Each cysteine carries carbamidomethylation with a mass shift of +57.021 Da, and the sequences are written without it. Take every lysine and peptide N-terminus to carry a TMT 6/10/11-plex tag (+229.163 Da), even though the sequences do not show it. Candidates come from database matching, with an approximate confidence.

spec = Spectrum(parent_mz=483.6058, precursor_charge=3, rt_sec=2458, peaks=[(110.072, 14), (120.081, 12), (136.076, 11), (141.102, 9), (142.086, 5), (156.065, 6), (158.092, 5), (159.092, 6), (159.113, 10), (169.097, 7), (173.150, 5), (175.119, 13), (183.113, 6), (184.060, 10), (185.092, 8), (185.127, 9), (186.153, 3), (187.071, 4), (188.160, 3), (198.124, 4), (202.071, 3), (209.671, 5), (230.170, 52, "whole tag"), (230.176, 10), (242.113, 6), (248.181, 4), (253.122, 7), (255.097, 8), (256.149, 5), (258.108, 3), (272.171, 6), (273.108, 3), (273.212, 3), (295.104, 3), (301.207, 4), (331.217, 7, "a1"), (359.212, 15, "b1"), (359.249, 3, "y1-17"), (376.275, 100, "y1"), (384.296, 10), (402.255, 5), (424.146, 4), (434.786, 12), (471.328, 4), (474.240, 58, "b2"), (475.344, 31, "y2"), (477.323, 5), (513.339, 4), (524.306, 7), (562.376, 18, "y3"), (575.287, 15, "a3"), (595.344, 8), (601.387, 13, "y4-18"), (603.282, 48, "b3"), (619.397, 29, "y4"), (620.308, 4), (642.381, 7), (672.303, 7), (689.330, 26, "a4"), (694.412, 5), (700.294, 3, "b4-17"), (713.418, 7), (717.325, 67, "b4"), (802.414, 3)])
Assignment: EDENLGSVK, probability 0.99
Mods: only the fixed ones
Theoretical neutral mass: 1447.7924 Da
Precursor mass error: +2.2 ppm
Intensity explained: 61%
Bond coverage: 8 of 8
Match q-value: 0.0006
From protein: E3 ubiquitin-protein ligase HECTD3 (HECTD3, Q5T447)
Residues: 233-241
Residues the ladder does not order: none

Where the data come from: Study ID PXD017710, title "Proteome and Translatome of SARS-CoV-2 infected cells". Material from Homo sapiens was analysed. Methanol/chloroform precipitation, urea lysis, LysC/trypsin digestion, C18 SepPak desalting, TMT labelling, pooling, high-pH reversed-phase fractionation (8 fractions); Q Exactive HF. Sample conditions: run type: fraction series; material: cells; fraction: 1. The digest was prepared with trypsin. Setup: Q Exactive HF, HCD.